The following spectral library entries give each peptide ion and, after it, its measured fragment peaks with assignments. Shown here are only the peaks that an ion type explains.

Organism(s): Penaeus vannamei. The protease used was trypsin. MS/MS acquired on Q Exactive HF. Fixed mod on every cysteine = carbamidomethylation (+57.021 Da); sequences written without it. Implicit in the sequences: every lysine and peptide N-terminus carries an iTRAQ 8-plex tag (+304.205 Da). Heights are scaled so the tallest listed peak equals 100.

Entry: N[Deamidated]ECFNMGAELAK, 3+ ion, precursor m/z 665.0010
102.055 12.0% = E immonium
104.053 19.9% = M immonium
305.208 33.6% = cleaved tag
420.233 22.4% = b1
451.313 100.0% = y1
522.349 76.5% = y2
549.274 18.1% = b2
635.435 26.3% = y3
709.307 21.8% = b3
764.481 10.4% = y4
856.378 13.5% = b4
892.537 11.0% = y6
970.418 51.7% = b5
1358.563 10.9% = b9
ID confidence: 99%